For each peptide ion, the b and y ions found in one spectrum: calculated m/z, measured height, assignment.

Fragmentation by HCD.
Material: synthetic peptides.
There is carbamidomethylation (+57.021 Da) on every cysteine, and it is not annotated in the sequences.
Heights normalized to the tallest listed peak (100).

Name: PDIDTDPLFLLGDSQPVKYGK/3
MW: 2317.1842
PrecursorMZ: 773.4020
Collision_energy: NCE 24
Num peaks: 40
147.113 5 y1+
204.134 15 y2+
213.087 100 b2+
326.171 31 b3+
346.211 7 y6++
367.198 20 y3+
441.198 32 b4+
453.756 16 y8++
495.293 13 y4+
511.269 4 y9++
539.780 12 y10++
542.246 8 b5+
594.361 1 y5+
596.322 16 y11++
652.864 11 y12++
657.273 33 b6+
691.414 38 y6+
726.398 10 y13++
754.325 4 b7+
819.472 5 y7+
831.467 64 y15++
867.409 25 b8+
888.980 23 y16++
906.504 13 y8+
939.504 42 y17++
997.017 72 y18++
1014.478 27 b9+
1021.531 8 y9+
1053.560 74 y19++
1058.036 4 b19++
1078.553 48 y10+
1086.547 2 b20++
1111.073 41 y20++
1127.562 22 b10+
1191.637 18 y11+
1240.646 5 b11+
1304.721 8 y12+
1412.694 4 b13+
1451.789 3 y13+
1627.785 2 b15+

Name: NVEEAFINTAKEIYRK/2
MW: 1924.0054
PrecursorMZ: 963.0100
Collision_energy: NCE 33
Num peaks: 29
147.113 23 y1+
214.119 74 b2+
303.214 8 y2+
343.161 42 b3+
466.277 15 y3+
472.204 41 b4+
543.241 47 b5+
561.817 6 y9++
579.361 17 y4+
618.359 12 y10++
690.309 22 b6+
691.893 12 y11++
708.404 26 y5+
727.412 22 y12++
791.933 15 y13++
803.393 11 b7+
836.499 20 y6+
856.454 42 y14++
889.957 10 b15++
905.989 8 y15++
907.536 31 y7+
1008.584 37 y8+
1122.627 100 y9+
1235.711 68 y10+
1346.659 9 b12+
1382.779 63 y11+
1453.816 41 y12+
1582.859 23 y13+
1711.901 21 y14+

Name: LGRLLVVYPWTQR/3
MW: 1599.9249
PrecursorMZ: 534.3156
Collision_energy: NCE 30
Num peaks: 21
175.119 3 y1+
277.195 1 b5++
295.656 1 y4++
303.178 2 y2+
326.729 3 b6++
327.214 1 b3+
344.182 64 y5++
376.263 2 b7++
404.225 16 y3+
425.714 10 y6++
440.298 1 b4+
457.795 1 b8++
506.321 1 b9++
553.382 7 b5+
590.305 23 y4+
652.450 32 b6+
687.357 100 y5+
751.519 52 b7+
850.421 12 y6+
914.582 21 b8+
949.489 2 y7+

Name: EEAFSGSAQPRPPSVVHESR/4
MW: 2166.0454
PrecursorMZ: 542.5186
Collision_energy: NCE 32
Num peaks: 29
175.119 6 y1+
259.092 16 b2+
262.151 9 y2+
264.630 10 y4++
314.164 5 y5++
330.130 7 b3+
363.698 1 y6++
391.194 7 y3+
407.214 1 y7++
420.898 2 y11+++
455.741 2 y8++
463.585 3 y12+++
487.264 5 y13+++
504.267 5 y9++
516.274 11 y14+++
528.253 16 y4+
535.281 16 y15+++
564.292 20 y16+++
582.318 3 y10++
613.315 2 y17+++
627.321 9 y5+
630.844 100 y11++
694.873 22 y12++
730.392 23 y13++
773.908 15 y14++
802.419 27 y15++
845.935 40 y16++
919.469 1 y17++
1007.527 5 y9+

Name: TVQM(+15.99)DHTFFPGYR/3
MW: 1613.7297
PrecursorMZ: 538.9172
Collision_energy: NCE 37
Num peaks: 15
175.119 34 y1+
201.123 60 b2+
246.632 11 y4++
329.182 3 b3+
338.182 5 y2+
395.204 18 y3+
492.257 100 y4+
512.754 12 y8++
570.267 5 y9++
639.325 44 y5+
643.785 3 y10++
786.393 50 y6+
887.441 45 y7+
1024.500 20 y8+
1139.527 15 y9+

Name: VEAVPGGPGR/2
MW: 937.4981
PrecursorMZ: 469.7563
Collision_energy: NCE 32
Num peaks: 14
175.119 1 y1+
229.118 40 b2+
232.140 1 y2+
270.648 12 y6++
300.155 55 b3+
320.182 1 y7++
329.193 1 y3+
386.215 1 y4+
399.224 2 b4+
443.236 4 y5+
540.289 100 y6+
639.357 4 y7+
710.394 16 y8+
839.437 2 y9+

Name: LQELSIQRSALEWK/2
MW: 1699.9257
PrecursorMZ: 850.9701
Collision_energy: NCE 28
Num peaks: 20
147.113 9 y1+
242.150 39 b2+
333.192 100 y2+
371.193 30 b3+
462.235 7 y3+
563.814 5 b10++
575.319 6 y4+
665.878 25 y11++
684.878 6 b12++
730.399 21 y12++
794.428 35 y13++
889.489 9 y7+
1017.548 20 y8+
1126.621 17 b10+
1130.632 6 y9+
1217.664 21 y10+
1239.706 21 b11+
1330.748 8 y11+
1368.748 78 b12+
1459.790 7 y12+

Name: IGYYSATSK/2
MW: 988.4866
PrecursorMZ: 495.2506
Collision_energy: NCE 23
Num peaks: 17
147.113 2 y1+
171.113 43 b2+
234.145 4 y2+
328.666 1 y6++
334.176 21 b3+
335.193 6 y3+
406.230 6 y4+
410.198 33 y7++
438.709 2 y8++
493.262 37 y5+
497.239 3 b4+
584.271 1 b5+
655.309 1 b6+
656.325 51 y6+
756.356 1 b7+
819.388 46 y7+
876.410 100 y8+